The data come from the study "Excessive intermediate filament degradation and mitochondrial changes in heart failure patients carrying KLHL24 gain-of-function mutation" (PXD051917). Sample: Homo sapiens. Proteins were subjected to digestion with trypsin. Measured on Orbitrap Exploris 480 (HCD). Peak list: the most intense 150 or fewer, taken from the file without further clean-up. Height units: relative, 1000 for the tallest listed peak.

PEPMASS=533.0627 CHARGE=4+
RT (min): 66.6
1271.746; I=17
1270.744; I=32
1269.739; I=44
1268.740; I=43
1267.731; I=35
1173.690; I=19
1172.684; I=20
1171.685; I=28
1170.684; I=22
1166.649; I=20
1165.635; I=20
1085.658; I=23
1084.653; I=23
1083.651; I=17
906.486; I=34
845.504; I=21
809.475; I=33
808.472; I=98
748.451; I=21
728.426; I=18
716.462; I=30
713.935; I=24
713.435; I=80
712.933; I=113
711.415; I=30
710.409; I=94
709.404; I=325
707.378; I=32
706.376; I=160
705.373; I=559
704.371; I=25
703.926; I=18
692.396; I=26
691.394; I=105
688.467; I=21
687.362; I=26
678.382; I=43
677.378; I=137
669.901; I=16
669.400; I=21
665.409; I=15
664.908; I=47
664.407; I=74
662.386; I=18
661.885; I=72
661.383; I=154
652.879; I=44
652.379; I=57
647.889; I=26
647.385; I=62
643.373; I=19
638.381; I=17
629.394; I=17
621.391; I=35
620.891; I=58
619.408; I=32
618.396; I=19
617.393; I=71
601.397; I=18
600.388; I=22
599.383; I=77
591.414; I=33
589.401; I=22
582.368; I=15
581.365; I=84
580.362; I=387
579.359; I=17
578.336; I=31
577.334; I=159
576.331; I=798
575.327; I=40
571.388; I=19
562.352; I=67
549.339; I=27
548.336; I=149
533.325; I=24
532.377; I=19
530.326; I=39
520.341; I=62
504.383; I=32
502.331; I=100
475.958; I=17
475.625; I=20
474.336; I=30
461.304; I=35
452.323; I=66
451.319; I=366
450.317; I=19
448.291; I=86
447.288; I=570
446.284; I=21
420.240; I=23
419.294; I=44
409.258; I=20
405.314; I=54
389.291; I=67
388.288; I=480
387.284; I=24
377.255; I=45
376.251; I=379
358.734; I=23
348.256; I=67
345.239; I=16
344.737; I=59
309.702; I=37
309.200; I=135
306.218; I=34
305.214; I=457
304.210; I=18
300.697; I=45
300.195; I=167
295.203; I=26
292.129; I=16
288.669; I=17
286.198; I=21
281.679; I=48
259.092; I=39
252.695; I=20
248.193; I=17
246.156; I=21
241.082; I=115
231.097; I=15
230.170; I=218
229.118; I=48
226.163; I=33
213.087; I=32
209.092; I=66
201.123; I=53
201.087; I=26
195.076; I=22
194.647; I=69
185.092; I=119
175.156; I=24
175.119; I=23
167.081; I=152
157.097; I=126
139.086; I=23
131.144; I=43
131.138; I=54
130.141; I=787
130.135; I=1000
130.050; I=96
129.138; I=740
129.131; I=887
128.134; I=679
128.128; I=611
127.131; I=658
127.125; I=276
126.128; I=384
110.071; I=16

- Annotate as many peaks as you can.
  reporter ion 126.128 | reporter ion 127.125 | reporter ion 127.131 | reporter ion 128.128 | reporter ion 128.134 | reporter ion 129.131 | reporter ion 129.138 | reporter ion 130.135 | reporter ion 130.141 | reporter ion 131.138 | reporter ion 131.144 | internal PS-CO 157.097 | internal PS-H2O 167.081 | internal PS 185.092 | internal AE 201.087 | internal VE-CO 201.123 | y1++ 226.163 | internal VE 229.118 | internal EE-CO 231.097 | internal EE-H2O 241.082 | internal EE 259.092 | y2-H2O++ 281.679 | whole tag 305.214 | whole tag iso1 306.218 | a1+ 348.256 | b1+ 376.251 | b1+ iso1 377.255 | a2+ 419.294 | b2+ 447.288 | b2+ iso1 448.291 | y1+ 451.319 | y1+ iso1 452.323 | y7+++ 475.625 | y7+++ iso1 475.958 | internal SK[+304.2071]-H2O 502.331 | internal K[+304.2071]V-CO 504.383 | internal SK[+304.2071] 520.341 | internal K[+304.2071]V 532.377 | a3+ 548.336 | a3+ iso1 549.339 | y2-H2O+ 562.352 | b3+ 576.331 | b3+ iso1 577.334 | b3+ iso2 578.336 | y2+ 580.362 | y2+ iso1 581.365 | y2+ iso2 582.368 | internal PSK[+304.2071]-H2O 599.383 | internal PSK[+304.2071]-H2O iso1 600.388 | internal SK[+304.2071]V-H2O 601.397 | internal PSK[+304.2071] 617.393 | internal PSK[+304.2071] iso1 618.396 | internal SK[+304.2071]V 619.408 | y5++ 620.891 | y5++ iso1 621.391 | b7-H2O++ 652.379 | b7-H2O++ iso1 652.879 | b7++ 661.383 | b7++ iso1 661.885 | b7++ iso2 662.386 | y6++ 664.407 | y6++ iso1 664.908 | y6++ iso2 665.409 | a4+ 677.378 | a4+ iso1 678.382 | b4-H2O+ 687.362 | y3-H2O+ 691.394 | y3-H2O+ iso1 692.396 | y7-H2O++ 703.926 | b4+ 705.373 | b4+ iso1 706.376 | b4+ iso2 707.378 | y3+ 709.404 | precursor+++ 710.409 | y7++ 712.933 | y7++ iso1 713.435 | y7++ iso2 713.935 | internal PSK[+304.2071]V 716.462 | internal SK[+304.2071]VE 748.451 | y4+ 808.472 | y4+ iso1 809.475 | internal PSK[+304.2071]VE 845.504

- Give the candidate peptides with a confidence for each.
  * [+304.2071]-AAEEPSK[+304.2071]VEEK[+304.2071] (high)

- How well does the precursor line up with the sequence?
  Computed m/z 533.0622, giving +0.9 ppm error.

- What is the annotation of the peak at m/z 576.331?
  m/z 576.331 corresponds to b3+, i.e. the first 3 residues (AAE), charge 1+.